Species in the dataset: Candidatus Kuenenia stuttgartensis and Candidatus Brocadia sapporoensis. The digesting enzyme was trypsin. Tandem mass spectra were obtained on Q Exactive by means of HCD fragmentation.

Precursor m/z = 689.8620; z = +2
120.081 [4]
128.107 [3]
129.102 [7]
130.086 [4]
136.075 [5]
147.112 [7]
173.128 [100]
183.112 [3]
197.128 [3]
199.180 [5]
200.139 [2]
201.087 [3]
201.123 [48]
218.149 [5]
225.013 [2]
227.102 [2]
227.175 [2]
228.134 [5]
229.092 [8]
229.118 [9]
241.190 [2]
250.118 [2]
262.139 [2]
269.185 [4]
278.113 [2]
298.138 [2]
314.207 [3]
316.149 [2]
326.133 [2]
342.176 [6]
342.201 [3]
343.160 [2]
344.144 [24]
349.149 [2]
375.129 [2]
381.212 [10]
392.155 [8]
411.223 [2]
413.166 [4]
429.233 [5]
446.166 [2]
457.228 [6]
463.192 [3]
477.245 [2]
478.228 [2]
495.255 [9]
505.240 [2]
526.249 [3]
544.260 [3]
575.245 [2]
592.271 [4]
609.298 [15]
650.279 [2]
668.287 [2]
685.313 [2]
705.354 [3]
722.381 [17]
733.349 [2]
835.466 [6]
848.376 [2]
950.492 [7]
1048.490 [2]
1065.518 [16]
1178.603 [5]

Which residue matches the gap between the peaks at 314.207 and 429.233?
The step is 115.026; aspartate (D) has residue mass 115.027 and matches it.

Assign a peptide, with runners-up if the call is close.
{"SLIDDIINNYAK": "99%"}

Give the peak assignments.
  173.128 a2
  201.123 b2
  344.144 internal IDD
  722.381 y6
  1065.518 y9
  609.298 y5
  381.212 y3
  495.255 y4
  229.118 internal ID
  229.092 internal NN
  392.155 internal NNY
  950.492 y8
  129.102 y1-H2O
  147.112 y1
  457.228 internal LIDD
  835.466 y7
  342.176 internal INN
  1178.603 y10
  136.075 immonium Y
  429.233 b4
  199.180 internal LI-CO
  228.134 internal IN
  218.149 y2
  592.271 y5-NH3
  130.086 y1-NH3
  314.207 b3
  183.112 b2-H2O
  544.260 b5
  463.192 internal NNYA
  526.249 b5-H2O
  342.201 internal LID
  705.354 y6-NH3
  477.245 y4-H2O
  227.175 internal LI
  505.240 internal INNY
  411.223 b4-H2O
  250.118 internal NY-CO
  278.113 internal NY
  478.228 y4-NH3
  349.149 internal NYA
  200.139 y2-H2O
  1048.490 y9-NH3

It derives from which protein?
Similar to catabolite gene activator (CAMP receptor protein, cAMP-regulatory protein) (crp, Q1PVG3, Kuenenia stuttgartiensis), residues 152 to 163.

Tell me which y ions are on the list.
y1, y2, y3, y4, y5, y6, y7, y8, y9 and y10.

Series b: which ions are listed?
b2, b3, b4 and b5.

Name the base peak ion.
At m/z 173.128: a2, corresponding to the first 2 residues (SL), charge 1+, minus CO.